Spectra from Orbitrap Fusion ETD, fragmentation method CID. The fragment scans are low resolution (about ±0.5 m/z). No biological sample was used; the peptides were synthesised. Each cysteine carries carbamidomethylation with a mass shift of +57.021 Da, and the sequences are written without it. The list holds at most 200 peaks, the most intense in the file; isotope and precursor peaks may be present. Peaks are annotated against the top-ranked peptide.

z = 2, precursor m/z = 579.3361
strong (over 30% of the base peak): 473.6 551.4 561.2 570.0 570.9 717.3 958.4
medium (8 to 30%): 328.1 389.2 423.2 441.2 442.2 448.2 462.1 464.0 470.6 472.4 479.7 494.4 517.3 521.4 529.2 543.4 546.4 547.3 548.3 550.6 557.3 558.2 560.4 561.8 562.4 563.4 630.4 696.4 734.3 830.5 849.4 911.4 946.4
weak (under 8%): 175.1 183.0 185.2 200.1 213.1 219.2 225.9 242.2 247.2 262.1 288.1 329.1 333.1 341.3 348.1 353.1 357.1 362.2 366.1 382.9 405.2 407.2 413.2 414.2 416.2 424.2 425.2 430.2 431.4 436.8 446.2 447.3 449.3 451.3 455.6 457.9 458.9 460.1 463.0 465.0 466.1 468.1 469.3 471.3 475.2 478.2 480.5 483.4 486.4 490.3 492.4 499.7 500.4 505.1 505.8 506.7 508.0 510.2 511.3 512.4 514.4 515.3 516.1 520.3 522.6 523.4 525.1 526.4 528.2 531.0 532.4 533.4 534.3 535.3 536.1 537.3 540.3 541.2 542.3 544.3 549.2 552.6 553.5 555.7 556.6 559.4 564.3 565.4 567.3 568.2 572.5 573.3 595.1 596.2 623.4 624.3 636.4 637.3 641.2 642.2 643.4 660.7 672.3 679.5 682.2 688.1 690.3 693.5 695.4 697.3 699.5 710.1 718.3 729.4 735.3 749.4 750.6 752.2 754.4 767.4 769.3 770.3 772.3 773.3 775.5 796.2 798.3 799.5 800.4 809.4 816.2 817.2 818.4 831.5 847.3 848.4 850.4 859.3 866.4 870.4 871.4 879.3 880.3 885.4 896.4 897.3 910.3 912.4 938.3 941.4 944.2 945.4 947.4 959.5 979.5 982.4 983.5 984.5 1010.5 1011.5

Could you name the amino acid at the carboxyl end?
It is arginine (R).

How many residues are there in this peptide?
It has 10 residues.

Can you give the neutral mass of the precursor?
1156.658 Da, obtained as 2 × (m/z − 1.00728).

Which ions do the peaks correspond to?
175.1 y1 +R, 288.1 y2 +L, 389.2 y3 +T, 517.3 y4 +Q, 630.4 y5 +L, 717.3 y6 +S, 830.5 y7 +L, 958.4 y8 +Q, 479.7 y8(2+), 200.1 b2 +AQ, 328.1 b3 +Q, 441.2 b4 +L, 528.2 b5 +S, 769.3 b7 +LQ, 870.4 b8 +T, 983.5 b9 +L, 183.0 b2-NH3, 423.2 b4-H2O, 510.2 b5-H2O, 511.3 b5-NH3, 570.0 precursor-H2O(2+), 718.3 y6 iso1, 831.5 y7 iso1, 959.5 y8 iso1, 984.5 b9 iso1

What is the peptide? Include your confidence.
AQQLSLQTLR
Posterior probability: 99%